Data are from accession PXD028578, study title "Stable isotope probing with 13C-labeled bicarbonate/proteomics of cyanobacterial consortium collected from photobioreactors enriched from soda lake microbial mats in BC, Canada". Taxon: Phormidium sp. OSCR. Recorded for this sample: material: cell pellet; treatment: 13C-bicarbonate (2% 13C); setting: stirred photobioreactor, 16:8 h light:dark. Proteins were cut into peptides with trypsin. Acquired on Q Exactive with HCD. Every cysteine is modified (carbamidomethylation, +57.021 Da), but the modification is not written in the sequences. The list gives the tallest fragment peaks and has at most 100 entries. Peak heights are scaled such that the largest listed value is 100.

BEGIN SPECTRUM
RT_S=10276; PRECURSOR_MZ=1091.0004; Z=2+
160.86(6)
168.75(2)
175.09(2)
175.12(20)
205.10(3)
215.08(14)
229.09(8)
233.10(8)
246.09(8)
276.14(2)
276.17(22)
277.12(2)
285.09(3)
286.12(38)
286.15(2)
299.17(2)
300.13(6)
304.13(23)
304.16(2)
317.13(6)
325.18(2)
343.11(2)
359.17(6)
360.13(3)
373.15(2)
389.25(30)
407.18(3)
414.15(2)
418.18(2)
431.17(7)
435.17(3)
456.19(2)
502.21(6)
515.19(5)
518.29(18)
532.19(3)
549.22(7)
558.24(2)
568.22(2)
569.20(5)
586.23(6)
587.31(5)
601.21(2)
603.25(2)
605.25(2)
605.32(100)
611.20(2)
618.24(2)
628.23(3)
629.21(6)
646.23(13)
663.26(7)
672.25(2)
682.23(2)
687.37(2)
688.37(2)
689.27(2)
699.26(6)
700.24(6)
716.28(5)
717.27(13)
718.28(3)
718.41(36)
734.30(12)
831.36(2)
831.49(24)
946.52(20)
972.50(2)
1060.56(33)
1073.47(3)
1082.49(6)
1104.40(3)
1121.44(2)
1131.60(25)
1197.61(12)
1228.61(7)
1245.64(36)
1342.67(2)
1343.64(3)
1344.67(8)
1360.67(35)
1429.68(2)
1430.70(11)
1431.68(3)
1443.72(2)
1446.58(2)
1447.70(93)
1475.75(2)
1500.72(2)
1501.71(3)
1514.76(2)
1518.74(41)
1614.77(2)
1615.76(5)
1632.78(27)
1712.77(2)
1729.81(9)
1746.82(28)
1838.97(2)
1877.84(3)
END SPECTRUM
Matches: no reliable match